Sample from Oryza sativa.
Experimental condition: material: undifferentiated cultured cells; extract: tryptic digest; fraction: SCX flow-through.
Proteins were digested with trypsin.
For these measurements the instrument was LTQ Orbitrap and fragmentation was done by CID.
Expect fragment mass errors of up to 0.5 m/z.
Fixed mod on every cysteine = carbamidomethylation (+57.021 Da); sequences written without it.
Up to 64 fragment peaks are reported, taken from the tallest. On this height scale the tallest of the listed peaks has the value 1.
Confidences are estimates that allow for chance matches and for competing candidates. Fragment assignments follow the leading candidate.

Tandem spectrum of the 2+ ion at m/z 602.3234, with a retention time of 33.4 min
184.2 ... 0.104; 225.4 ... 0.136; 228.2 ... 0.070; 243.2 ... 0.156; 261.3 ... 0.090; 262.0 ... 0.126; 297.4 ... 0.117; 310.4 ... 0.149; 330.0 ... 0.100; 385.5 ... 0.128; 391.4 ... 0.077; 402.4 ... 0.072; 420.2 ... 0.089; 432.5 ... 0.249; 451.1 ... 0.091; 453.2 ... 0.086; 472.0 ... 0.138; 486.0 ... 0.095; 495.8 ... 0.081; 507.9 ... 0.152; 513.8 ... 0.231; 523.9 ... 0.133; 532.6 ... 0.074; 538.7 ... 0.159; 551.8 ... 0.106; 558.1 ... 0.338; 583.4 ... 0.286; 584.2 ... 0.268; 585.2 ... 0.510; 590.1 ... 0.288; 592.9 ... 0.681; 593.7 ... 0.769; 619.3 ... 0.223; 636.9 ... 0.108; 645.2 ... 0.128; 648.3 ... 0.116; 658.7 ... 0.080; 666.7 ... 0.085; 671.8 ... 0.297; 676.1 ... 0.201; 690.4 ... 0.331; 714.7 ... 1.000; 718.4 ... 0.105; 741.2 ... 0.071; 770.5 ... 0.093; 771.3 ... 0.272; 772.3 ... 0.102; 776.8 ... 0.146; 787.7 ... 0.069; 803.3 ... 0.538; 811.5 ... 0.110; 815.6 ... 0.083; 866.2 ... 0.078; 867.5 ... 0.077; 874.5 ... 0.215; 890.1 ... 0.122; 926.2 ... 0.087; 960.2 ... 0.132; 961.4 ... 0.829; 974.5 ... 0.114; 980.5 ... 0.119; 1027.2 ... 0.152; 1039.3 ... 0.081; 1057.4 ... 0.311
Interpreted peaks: b2 = 243.2; y5 2+ = 310.4; b3 = 330.0; y7 2+ = 402.4; b6 = 585.2; p-H2O 2+ = 593.7; y5 = 619.3; y6 = 690.4; y7 = 803.3; b8 = 815.6; y8 = 874.5; y9 = 961.4; b10 = 1057.4
Assignment: LESALAETEIK
Confidence: probable, 90%
Theoretical neutral mass: 1202.6394 Da; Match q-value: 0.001; Measured neutral mass: 1202.632 Da; Residues the ladder does not order: L1-E2, E7-T8, E9-I10